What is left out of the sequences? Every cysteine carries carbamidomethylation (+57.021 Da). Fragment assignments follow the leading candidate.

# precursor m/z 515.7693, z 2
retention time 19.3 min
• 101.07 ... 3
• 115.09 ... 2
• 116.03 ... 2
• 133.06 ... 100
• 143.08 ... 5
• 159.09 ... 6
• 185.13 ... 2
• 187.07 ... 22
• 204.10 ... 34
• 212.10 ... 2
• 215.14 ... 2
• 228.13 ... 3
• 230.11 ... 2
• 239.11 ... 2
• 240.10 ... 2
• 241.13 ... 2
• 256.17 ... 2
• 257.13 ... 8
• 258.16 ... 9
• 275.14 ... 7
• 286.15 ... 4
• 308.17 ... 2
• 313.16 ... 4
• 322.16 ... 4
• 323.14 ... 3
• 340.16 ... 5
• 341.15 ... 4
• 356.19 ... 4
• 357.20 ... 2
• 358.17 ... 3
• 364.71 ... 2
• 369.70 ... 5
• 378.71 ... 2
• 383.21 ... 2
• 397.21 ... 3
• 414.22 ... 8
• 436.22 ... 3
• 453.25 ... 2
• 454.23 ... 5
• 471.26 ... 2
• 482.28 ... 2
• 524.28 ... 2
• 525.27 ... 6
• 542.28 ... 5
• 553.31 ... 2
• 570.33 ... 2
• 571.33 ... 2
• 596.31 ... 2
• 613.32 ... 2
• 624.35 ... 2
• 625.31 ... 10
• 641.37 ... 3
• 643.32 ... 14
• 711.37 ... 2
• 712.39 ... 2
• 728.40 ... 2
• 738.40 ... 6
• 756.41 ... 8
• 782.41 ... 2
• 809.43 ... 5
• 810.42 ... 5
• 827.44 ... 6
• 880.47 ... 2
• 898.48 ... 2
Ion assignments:
y1+: 133.06
y2+: 204.10
y3+: 275.14
b3+: 414.22
b4+: 542.28
b5+: 643.32
b6+: 756.41
b7+: 827.44
b8+: 898.48
y1-NH3+: 116.03
y2-NH3+: 187.07
y3-H2O+: 257.13
y5-H2O+: 471.26
b5-H2O+: 625.31
b6-H2O+: 738.40
b7-H2O+: 809.43
b7-NH3+: 810.42
b8-H2O+: 880.47
a2+: 258.16
internal-AA-CO: 115.09
internal-AA: 143.08
internal-LA: 185.13
internal-QT-H2O: 212.10
internal-TL: 215.14
internal-VQ: 228.13
internal-QT: 230.11
internal-LAA: 256.17
internal-QQT-H2O: 340.16
internal-VQQ: 356.19
internal-QQT: 358.17
imm. Q: 101.07
imm. W: 159.09
Rank 1: WVQQTLAAN
Confidence: 99%
Mods: none; Chemical formula: C46H71N13O14; Precursor mass error: -0.3 ppm; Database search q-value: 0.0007; Neutral mass: 1029.524 Da

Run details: The analysed material came from Homo sapiens. Recorded for this sample: material: sperm; extract: acid-extracted protamines, gel bands of protamine 1 and 2. The proteins were cleaved with chymotrypsin. Spectra from Orbitrap Fusion Lumos.